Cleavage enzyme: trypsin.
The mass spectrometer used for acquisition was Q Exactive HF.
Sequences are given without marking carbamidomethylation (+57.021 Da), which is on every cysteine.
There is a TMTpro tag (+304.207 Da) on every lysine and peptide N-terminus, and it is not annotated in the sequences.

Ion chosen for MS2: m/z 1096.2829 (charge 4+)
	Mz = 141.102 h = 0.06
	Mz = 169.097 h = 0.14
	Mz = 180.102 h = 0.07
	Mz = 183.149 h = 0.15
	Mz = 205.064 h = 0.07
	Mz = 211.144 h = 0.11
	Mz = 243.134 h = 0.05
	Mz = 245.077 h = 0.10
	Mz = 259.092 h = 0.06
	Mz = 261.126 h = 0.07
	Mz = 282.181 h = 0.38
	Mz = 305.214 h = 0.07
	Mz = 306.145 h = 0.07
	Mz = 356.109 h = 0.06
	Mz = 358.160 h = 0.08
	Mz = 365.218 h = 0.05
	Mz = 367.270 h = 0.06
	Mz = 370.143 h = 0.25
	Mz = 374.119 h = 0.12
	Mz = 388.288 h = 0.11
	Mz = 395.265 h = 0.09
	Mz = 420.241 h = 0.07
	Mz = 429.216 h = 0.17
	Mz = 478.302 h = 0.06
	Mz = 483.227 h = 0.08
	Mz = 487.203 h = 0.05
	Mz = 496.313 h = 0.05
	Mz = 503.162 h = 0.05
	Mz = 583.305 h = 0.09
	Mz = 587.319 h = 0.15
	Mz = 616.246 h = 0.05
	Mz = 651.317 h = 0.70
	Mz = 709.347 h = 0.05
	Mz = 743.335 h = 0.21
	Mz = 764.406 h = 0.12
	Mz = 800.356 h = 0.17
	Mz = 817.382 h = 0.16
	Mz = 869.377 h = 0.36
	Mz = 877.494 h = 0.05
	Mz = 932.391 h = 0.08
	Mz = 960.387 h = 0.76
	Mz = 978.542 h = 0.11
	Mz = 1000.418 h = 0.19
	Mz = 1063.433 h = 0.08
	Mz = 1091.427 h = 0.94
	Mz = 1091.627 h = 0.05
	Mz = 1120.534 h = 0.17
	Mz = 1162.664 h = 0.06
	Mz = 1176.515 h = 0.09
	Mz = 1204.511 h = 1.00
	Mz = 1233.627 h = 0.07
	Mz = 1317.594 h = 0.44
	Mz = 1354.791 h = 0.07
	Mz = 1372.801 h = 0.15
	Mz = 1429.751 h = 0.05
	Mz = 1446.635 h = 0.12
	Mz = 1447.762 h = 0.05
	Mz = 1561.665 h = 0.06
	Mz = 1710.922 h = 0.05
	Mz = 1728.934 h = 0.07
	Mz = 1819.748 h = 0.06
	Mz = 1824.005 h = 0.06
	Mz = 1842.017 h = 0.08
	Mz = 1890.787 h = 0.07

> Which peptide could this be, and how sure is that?
1. DYCGCMIIEDEEAPIAITLDDTKPDGSLPAIM(ox)GF	secure

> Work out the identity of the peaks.
1204.511: b7
1091.427: b6
960.387: b5
651.317: y6
1317.594: b8
282.181: int. API
370.143: y3
743.335: b3
800.356: b4
1120.534: y11
429.216: int. PAIM(ox)
183.149: int. PI-CO
587.319: y6-CH4SO
169.097: int. AP
374.119: int. EDE
1446.635: b9
764.406: y7
211.144: int. PI
245.077: int. ED
395.265: int. PIAI
583.305: b2
1176.515: a7
932.391: a5
483.227: y4
358.160: int. IED
1063.433: a6
261.126: int. IM(ox)
420.241: b1
306.145: y3-CH4SO
1890.787: b13
205.064: int. M(ox)G
305.214: tag ion
141.102: int. AP-CO
259.092: int. EE
356.109: int. EDE-H2O
1561.665: b10
1819.748: b12
503.162: int. EDEE
487.203: int. IEDE
243.134: int. IE
496.313: int. PIAIT

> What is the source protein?
Amine oxidase [flavin-containing] A (Maoa, P21396), residues 319 to 352.